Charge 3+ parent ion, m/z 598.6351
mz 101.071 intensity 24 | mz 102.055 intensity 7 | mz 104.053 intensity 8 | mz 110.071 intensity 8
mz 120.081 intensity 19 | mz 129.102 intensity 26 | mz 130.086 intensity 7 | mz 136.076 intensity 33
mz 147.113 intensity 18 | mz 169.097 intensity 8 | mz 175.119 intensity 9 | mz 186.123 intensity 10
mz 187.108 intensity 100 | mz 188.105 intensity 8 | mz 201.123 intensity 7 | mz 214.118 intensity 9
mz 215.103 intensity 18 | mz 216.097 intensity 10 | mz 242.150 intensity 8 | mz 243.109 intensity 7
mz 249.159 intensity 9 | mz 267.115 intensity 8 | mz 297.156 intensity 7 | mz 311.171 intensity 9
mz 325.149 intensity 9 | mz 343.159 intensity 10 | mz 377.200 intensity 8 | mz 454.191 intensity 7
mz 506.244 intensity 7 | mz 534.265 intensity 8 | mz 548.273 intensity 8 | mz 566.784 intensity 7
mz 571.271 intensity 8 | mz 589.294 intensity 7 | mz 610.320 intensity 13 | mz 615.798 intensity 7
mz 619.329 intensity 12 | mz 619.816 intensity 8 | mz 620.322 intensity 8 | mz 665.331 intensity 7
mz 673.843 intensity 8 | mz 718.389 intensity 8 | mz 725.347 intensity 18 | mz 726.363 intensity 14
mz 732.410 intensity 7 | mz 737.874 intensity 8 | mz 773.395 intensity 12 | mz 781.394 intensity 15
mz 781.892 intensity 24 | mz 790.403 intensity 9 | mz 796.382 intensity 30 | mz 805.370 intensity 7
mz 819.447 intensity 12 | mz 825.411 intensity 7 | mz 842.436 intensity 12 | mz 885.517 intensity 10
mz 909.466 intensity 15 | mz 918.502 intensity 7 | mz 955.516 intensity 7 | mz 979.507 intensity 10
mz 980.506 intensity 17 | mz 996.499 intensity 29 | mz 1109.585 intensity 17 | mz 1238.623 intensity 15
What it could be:
* DVQNVELSLADGDYKK (99%)
Modified residues: none
Chemical formula: C77H124N20O29
Calculated mass: 1792.8843 Da
Precursor mass error: -0.5 ppm
Bond coverage: 10 of 15
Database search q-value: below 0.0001
Precursor neutral mass: 1792.883 Da
Annotated peaks: 187.108 (a2), 136.076 (immonium Y), 796.382 (y7), 996.499 (y9), 129.102 (y1-H2O), 101.071 (immonium Q), 781.892 (y14-NH3^2), 215.103 (b2), 147.113 (y1), 725.347 (y6), 1109.585 (y10), 980.506 (b9-H2O), 909.466 (y8), 1238.623 (y11), 781.394 (y14-H2O^2), 610.320 (y5), 186.123 (internal-NV-CO), 343.159 (b3), 790.403 (y14^2), 325.149 (b3-H2O), 214.118 (internal-NV), 620.322 (y11^2 M+1), 619.816 (y11^2), 201.123 (internal-LS), 243.109 (internal-QN), 130.086 (y1-NH3), 102.055 (immonium E)

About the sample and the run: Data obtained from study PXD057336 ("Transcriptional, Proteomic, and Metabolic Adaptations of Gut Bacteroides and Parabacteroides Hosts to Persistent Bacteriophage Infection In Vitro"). Peptides were produced with trypsin as the protease. For these measurements the instrument was Orbitrap Exploris 480 and fragmentation was done by HCD.